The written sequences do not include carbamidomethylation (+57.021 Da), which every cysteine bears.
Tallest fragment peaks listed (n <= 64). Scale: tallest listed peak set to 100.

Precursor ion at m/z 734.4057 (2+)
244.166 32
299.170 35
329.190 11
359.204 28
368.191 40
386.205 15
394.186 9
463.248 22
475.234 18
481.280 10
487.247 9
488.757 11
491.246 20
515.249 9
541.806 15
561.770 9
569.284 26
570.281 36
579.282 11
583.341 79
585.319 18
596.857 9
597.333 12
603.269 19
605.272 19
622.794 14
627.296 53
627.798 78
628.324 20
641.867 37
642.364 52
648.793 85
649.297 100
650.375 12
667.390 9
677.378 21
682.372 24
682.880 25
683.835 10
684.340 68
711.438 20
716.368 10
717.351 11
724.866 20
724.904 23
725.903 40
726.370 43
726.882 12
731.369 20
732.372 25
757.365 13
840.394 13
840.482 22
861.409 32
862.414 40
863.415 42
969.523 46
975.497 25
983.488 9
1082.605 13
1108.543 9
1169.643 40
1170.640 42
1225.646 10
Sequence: NAISIEEKPLEPK (confidence 50%); alternatively NAISIEEKPIEPK (confidence 50%)
Mass alone cannot separate the I and L versions.
Observed mass: 1466.797 Da
Fragment ions (best match): 244.166 y2, 299.170 b3, 368.191 b4-H2O, 386.205 b4, 481.280 b5-H2O, 541.806 y9 2+, 583.341 y5, 585.319 y10 2+, 628.324 b6, 641.867 y11 2+, 642.364 y11 2+ isotope, 677.378 y12 2+, 711.438 y6, 725.903 parent-NH3 2+, 757.365 b7, 840.482 y7, 969.523 y8, 1082.605 y9, 1169.643 y10, 1170.640 y10 isotope

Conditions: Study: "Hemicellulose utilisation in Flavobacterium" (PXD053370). This one is from Flavobacterium sp. F52. Experimental condition: strain: DSM2064 (UW101); material: whole cells; medium: minimal A medium with xyloglucan. The digestion used trypsin. The experiment used Orbitrap Fusion as its mass spectrometer.